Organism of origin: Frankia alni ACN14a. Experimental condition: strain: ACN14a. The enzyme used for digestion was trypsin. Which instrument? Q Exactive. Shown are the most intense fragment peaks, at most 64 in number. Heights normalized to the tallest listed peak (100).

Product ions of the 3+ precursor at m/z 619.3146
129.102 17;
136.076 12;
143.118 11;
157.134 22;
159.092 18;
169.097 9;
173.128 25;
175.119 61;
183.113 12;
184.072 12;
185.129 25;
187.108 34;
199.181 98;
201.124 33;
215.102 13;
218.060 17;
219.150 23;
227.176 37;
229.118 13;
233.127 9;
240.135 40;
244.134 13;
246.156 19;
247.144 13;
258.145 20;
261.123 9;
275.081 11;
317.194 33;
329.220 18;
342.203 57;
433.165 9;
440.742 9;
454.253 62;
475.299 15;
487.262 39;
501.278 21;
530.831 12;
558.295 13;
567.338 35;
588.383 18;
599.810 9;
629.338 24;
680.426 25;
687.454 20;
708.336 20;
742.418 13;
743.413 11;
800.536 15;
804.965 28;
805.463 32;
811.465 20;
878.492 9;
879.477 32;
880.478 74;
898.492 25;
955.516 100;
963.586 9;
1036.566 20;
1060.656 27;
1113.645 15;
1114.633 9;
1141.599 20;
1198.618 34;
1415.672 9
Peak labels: y9 (955.516) | a2 (199.181) | y8-H2O (880.478) | y4 (454.253) | y1 (175.119) | b3 (342.203) | b2 (227.176) | y5 (567.338) | internal-DV-CO (187.108) | y11 (1198.618) | internal-LD-CO (201.124) | y3 (317.194) | y6 (680.426) | y8 (898.492) | y10 (1141.599) | y7 (811.465) | y13++ (708.336) | y2 (246.156) | immonium W (159.092) | internal-GC(+57.02) (218.060) | internal-LD (229.118) | internal-DV (215.102) | internal-GC(+57.02)G (275.081) | y11++ (599.810) | y8-H2O++ (440.742) | y13 (1415.672)
Best candidate: LLDVGC(+57.02)GWGSMLIHAAR
Chance of being right: 99%
Calculated monoisotopic mass: 1854.9233 Da
Explained intensity: 56%
Cleavages seen: 14 of 16
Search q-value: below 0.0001
Taxon: Frankia alni